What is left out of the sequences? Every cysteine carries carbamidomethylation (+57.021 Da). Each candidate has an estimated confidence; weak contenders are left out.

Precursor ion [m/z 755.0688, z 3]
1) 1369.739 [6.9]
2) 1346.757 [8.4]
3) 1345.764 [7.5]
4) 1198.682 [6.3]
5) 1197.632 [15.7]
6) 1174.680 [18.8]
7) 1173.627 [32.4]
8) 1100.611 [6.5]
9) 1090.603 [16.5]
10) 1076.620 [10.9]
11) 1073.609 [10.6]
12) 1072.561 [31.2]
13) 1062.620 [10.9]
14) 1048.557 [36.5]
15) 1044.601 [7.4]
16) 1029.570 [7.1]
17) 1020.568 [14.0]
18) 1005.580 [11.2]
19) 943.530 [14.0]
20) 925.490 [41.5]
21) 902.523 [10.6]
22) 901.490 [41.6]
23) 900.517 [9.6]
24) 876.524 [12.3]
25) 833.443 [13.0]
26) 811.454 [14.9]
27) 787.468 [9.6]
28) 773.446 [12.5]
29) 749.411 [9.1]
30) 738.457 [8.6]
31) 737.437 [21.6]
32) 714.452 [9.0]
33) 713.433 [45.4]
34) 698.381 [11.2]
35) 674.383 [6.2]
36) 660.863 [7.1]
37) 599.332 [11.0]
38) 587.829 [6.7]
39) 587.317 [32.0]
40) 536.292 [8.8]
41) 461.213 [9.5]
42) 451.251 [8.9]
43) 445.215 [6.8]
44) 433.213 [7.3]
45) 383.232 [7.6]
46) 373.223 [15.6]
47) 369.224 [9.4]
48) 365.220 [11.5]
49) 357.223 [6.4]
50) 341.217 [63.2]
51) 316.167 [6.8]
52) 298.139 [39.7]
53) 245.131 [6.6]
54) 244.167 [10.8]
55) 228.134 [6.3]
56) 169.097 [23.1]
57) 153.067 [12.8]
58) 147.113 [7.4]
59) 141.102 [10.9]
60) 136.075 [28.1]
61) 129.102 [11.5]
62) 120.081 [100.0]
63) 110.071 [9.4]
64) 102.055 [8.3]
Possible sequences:
1) (ac)-GAFRIEINFPAEYPFKPPK	90%
Molecular formula: C110H159N25O27
Calculated monoisotopic mass: 2262.1837 Da
Precursor error: +0.4 ppm
Intensity explained: 54%
Bond coverage: 7 of 18
From protein: Ubiquitin-conjugating enzyme E2 L3 (UBE2L3, P68036)
Observed mass: 2262.185 Da
Peak labels:
1) 1369.739 [6.9] unassigned
2) 1346.757 [8.4] unassigned
3) 1345.764 [7.5] unassigned
4) 1198.682 [6.3] unassigned
5) 1197.632 [15.7] unassigned
6) 1174.680 [18.8] unassigned
7) 1173.627 [32.4] y_10
8) 1100.611 [6.5] unassigned
9) 1090.603 [16.5] unassigned
10) 1076.620 [10.9] unassigned
11) 1073.609 [10.6] unassigned
12) 1072.561 [31.2] b_9-H2O
13) 1062.620 [10.9] unassigned
14) 1048.557 [36.5] unassigned
15) 1044.601 [7.4] unassigned
16) 1029.570 [7.1] unassigned
17) 1020.568 [14.0] unassigned
18) 1005.580 [11.2] unassigned
19) 943.530 [14.0] unassigned
20) 925.490 [41.5] b_8-H2O
21) 902.523 [10.6] unassigned
22) 901.490 [41.6] unassigned
23) 900.517 [9.6] unassigned
24) 876.524 [12.3] unassigned
25) 833.443 [13.0] unassigned
26) 811.454 [14.9] b_7-H2O
27) 787.468 [9.6] unassigned
28) 773.446 [12.5] unassigned
29) 749.411 [9.1] unassigned
30) 738.457 [8.6] unassigned
31) 737.437 [21.6] unassigned
32) 714.452 [9.0] unassigned
33) 713.433 [45.4] y_6
34) 698.381 [11.2] y_17³⁺
35) 674.383 [6.2] unassigned
36) 660.863 [7.1] y_11²⁺
37) 599.332 [11.0] unassigned
38) 587.829 [6.7] unassigned
39) 587.317 [32.0] y_10²⁺
40) 536.292 [8.8] unassigned
41) 461.213 [9.5] unassigned
42) 451.251 [8.9] unassigned
43) 445.215 [6.8] unassigned
44) 433.213 [7.3] unassigned
45) 383.232 [7.6] unassigned
46) 373.223 [15.6] PFK internal
47) 369.224 [9.4] unassigned
48) 365.220 [11.5] unassigned
49) 357.223 [6.4] y_6²⁺
50) 341.217 [63.2] y_3
51) 316.167 [6.8] FPA internal
52) 298.139 [39.7] PAE internal
53) 245.131 [6.6] unassigned
54) 244.167 [10.8] y_2
55) 228.134 [6.3] IN internal
56) 169.097 [23.1] PA internal
57) 153.067 [12.8] b_2-H2O
58) 147.113 [7.4] y_1
59) 141.102 [10.9] PA-CO internal
60) 136.075 [28.1] immonium Y
61) 129.102 [11.5] y_1-H2O
62) 120.081 [100.0] immonium F
63) 110.071 [9.4] unassigned
64) 102.055 [8.3] immonium E

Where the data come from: Organism of origin: Homo sapiens. Digestion: trypsin. Spectra were acquired by HCD fragmentation.